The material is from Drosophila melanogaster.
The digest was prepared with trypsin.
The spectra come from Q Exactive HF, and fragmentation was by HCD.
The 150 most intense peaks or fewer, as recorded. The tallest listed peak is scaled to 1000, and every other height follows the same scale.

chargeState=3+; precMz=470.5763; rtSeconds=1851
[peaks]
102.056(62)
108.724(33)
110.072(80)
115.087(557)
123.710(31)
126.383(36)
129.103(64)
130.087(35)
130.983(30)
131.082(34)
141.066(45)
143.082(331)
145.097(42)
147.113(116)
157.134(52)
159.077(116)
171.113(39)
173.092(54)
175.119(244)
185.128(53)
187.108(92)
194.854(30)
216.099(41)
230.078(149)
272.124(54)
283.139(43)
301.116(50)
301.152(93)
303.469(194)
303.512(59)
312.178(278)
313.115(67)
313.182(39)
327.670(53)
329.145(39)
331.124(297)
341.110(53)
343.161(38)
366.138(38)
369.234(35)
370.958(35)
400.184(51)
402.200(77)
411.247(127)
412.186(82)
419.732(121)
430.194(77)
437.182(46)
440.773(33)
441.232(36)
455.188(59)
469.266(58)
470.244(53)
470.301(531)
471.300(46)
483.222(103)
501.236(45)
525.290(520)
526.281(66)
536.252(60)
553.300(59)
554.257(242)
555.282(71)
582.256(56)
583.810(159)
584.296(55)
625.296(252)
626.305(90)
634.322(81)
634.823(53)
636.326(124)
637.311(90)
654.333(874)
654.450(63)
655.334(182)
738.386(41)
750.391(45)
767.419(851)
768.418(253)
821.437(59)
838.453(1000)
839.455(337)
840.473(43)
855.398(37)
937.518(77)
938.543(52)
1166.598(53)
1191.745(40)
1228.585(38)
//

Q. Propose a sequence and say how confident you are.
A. AATGGDVALENVHR (confidence 0.99)

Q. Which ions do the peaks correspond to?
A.
- 102.056: Imm-E
- 110.072: Imm-H
- 115.087: a2
- 131.082: internal-TG-CO
- 141.066: internal-TG-H2O
- 143.082: b2
- 145.097: internal-AT-CO
- 157.134: internal-AL-CO
- 159.077: internal-TG
- 171.113: internal-VA
- 173.092: internal-AT
- 175.119: y1
- 185.128: internal-AL
- 216.099: internal-TGG
- 230.078: internal-GGD
- 272.124: internal-GDV
- 283.139: b4-H2O
- 301.152: b4
- 312.178: y2
- 313.182: y2 iso1
- 327.670: y5++
- 329.145: internal-GGDV
- 331.124: internal-TGGD
- 343.161: internal-ENV
- 411.247: y3
- 419.732: y7++
- 455.188: b6-H2O
- 525.290: y4
- 554.257: b7-H2O
- 555.282: y10++
- 625.296: b8-H2O
- 626.305: b8-H2O iso1
- 634.322: y12++
- 634.823: y12++ iso1
- 636.326: y5-H2O
- 637.311: y5-NH3
- 654.333: y5
- 655.334: y5 iso1
- 738.386: b9-H2O
- 750.391: y6-NH3
- 767.419: y6
- 768.418: y6 iso1
- 821.437: y7-NH3
- 838.453: y7
- 839.455: y7 iso1
- 937.518: y8
- 1166.598: y11